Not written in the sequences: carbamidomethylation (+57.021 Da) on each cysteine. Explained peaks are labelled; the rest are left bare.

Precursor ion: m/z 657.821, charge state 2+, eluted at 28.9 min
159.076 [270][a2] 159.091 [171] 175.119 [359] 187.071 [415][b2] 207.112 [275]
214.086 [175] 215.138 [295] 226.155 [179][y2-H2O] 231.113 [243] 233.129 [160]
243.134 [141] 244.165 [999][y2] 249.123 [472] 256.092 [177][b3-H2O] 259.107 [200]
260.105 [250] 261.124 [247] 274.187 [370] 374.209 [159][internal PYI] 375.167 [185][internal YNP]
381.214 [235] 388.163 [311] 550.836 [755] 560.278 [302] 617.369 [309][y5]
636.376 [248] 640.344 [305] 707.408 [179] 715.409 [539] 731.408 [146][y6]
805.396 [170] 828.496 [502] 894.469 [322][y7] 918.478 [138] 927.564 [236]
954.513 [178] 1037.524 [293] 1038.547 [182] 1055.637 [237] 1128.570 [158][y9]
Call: GESFYNPYIPK (very strong)
Elemental formula: C63H87N13O18 | Matched intensity: 29%
Another precursor seems to contribute: VCQVIGAVVDVR/2 at m/z 657.86, with y1 at 175.119, b2 at 260.105, y2 at 274.187, b3 at 388.163, y7 at 715.409, y8 at 828.496, y9 at 927.564

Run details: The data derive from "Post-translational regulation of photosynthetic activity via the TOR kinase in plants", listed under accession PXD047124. The sample was obtained from Nicotiana benthamiana. The sample: material: leaf; treatment: biotin labelling; time: 30 min; extract: streptavidin enrichment of biotinylated proteins. Peptides were produced with trypsin as the protease. Mass spectrometer: Q Exactive. Fragmentation method: HCD.